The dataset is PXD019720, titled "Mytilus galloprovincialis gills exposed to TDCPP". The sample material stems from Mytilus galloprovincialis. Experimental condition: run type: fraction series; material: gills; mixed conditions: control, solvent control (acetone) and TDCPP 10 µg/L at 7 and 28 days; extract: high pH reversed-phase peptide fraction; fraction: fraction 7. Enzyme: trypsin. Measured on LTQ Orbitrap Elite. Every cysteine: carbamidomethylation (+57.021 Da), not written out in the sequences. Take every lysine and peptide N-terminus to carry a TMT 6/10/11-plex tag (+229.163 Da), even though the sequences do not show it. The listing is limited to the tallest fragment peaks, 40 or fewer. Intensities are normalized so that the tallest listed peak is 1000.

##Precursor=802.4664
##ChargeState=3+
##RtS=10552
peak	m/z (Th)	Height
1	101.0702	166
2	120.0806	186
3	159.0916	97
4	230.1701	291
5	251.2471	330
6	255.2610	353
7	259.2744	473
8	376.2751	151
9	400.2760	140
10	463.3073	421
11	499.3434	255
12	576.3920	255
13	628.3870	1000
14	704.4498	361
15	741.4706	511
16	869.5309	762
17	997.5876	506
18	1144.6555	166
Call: GIVELQQFTQTNIQISK
Confidence in the match: 99%
Not ruled out: none close
Mods: only the fixed ones | Molecular formula: C102[13C]8H183N25[15N]2O32 | Precursor mass error: +1.8 ppm | Matched intensity: 81% | Bonds covered: 11 of 16 | Organism: Mytilus galloprovincialis | Measured neutral mass: 2404.377 Da | Residues whose order the peaks leave open: G1-I2, T9-I13
Fragment annotation:
imm(Q): 101.07
imm(F): 120.08
tag ion: 230.17
y1: 376.28
b2: 400.28
y2: 463.31
b3: 499.34
y3: 576.39
b4: 628.39
y4: 704.45
b5: 741.47
b6: 869.53
b7: 997.59
b8: 1144.66